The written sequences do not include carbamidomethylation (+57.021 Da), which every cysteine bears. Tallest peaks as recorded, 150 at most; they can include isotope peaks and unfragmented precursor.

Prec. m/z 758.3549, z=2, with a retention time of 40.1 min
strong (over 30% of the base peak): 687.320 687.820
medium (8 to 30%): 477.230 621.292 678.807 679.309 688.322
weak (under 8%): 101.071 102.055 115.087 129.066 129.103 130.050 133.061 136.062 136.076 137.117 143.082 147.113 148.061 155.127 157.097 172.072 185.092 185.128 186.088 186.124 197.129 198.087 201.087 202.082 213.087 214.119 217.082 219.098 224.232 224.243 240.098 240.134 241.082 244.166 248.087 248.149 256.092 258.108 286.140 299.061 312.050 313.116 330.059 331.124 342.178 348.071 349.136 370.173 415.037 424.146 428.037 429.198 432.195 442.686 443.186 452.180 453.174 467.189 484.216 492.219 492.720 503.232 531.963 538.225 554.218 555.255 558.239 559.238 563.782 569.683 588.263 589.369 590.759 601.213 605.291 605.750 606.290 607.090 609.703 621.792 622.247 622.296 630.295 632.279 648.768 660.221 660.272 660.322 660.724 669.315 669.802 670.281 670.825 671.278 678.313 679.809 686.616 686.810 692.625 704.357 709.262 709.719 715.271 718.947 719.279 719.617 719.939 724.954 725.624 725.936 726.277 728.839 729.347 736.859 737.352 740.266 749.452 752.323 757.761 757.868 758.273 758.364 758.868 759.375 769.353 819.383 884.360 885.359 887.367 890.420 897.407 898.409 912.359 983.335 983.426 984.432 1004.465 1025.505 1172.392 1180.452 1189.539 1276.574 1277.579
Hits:
1) [+43.0058]-VPSGQNADVQKTDN: very strong
Precursor error: -0.6 ppm | Intensity explained: 59% | Backbone bonds with an ion: 12 of 13 | Protein: N-alpha-acetyltransferase 50 (NAA50, Q9GZZ1) | Protein positions: 156-169 | Organism: Homo sapiens | Stretches of unproven order: G4-Q5
Peak labels: {"133.061": "y1", "248.087": "y2", "349.136": "y3", "477.230": "y4", "605.291": "y5", "704.357": "y6", "819.383": "y7", "890.420": "y8", "1004.465": "y9", "1189.539": "y11", "1276.574": "y12", "687.320": "y13^2", "143.082": "b1", "240.134": "b2", "331.124": "y3-18", "588.263": "y5-17", "678.313": "y13-18^2", "678.807": "y13-17^2", "115.087": "a1", "157.097": "internal PS-28", "185.092": "internal PS", "186.088": "internal GQ", "217.082": "internal TD", "286.140": "internal ADV", "370.173": "internal PSGQ", "484.216": "internal PSGQN", "555.255": "internal PSGQNA", "101.071": "imm Q", "606.290": "y5 isotope", "679.309": "y13-17^2 isotope", "679.809": "y13-17^2 2nd isotope", "687.820": "y13^2 isotope", "688.322": "y13^2 2nd isotope", "1277.579": "y12 isotope"}

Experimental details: Sample: Homo sapiens. Conditions of this sample: material: cells; strain: 143B.TK- and its rho0 derivative (mixed); method: SILAC labelling, Q Exactive; silac mix: rho0 cells versus parental 143B.TK- cells; extract: TiO2 phosphopeptide enrichment. Fragment ions were generated by HCD.